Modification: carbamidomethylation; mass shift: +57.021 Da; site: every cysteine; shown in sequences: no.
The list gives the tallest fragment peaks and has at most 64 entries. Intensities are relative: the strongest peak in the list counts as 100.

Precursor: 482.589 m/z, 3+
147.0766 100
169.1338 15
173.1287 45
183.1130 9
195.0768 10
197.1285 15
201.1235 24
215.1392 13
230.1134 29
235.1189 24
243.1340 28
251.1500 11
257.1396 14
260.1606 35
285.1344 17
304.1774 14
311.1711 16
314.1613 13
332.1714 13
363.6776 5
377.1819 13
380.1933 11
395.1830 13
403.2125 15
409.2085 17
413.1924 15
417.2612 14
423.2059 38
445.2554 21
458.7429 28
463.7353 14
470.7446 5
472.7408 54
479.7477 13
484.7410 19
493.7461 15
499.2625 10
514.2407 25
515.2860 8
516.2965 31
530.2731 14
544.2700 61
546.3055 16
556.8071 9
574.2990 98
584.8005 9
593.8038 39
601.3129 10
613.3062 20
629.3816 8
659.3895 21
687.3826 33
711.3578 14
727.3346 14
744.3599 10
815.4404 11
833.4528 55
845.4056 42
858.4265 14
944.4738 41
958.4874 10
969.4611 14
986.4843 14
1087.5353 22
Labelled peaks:
* 147.0766 = y1 +Q
* 260.1606 = y2 +I
* 833.4528 = y7
* 201.1235 = b2 +VT
* 613.3062 = b5 +QFH
* 944.4738 = b8 +PPH
* 472.7408 = b8++
* 593.8038 = b10++ +IE
* 243.1340 = y2-NH3
* 815.4404 = y7-H2O
* 183.1130 = b2-H2O
* 311.1711 = b3-H2O
* 463.7353 = b8-H2O++
* 584.8005 = b10-H2O++
* 173.1287 = a2
* 332.1714 = internal HPP
* 377.1819 = internal TQF
* 380.1933 = internal HIE
* 413.1924 = internal QFH
* 445.2554 = internal PPHI
* 514.2407 = internal TQFH
* 574.2990 = internal PPHIE
* 687.3826 = internal PPHIEI
Candidates:
1) VTQFHPPHIEIQ, 90%
Explained intensity: 51%
Cleavages seen: 5 of 11
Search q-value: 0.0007
Protein: Beta-2-microglobulin (B2m, P01887)
Order not fixed by the main ion series: V1-T2, Q3-H5, P6-H8, I9-E10

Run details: No protease digestion was performed before the peptides were measured. Instrument used: Q Exactive.